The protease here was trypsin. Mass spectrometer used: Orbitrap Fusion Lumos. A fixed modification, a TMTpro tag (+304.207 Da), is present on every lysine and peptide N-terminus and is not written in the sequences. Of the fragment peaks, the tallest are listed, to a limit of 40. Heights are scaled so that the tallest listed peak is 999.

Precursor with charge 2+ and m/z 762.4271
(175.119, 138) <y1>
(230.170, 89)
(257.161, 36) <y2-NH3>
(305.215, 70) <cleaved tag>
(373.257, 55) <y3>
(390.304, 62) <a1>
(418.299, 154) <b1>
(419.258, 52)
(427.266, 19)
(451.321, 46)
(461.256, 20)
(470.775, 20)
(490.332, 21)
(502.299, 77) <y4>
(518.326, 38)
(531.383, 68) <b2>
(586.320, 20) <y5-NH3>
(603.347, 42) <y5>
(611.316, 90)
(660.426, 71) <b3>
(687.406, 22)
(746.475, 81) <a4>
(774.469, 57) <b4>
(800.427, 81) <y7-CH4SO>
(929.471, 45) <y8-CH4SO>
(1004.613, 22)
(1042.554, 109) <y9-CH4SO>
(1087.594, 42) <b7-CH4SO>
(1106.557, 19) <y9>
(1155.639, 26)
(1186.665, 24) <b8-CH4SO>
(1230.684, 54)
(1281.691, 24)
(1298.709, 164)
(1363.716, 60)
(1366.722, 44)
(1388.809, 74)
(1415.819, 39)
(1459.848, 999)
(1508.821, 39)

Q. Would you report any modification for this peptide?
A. Modified: yes (oxidation on M5).

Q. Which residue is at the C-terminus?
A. Arginine, symbol R.

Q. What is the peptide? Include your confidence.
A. LLENM[Oxidation]TEVVR (99%)

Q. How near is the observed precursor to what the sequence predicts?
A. Compared with the calculated m/z (762.4248), the error amounts to +3.1 ppm.

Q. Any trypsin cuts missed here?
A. Missed cleavages: none.

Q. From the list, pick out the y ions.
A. y1, y3, y4, y5 and y9.

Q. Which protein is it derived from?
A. Pyridoxal-dependent decarboxylase domain-containing protein 1 (Pdxdc1, Q99K01), residues 605 to 614.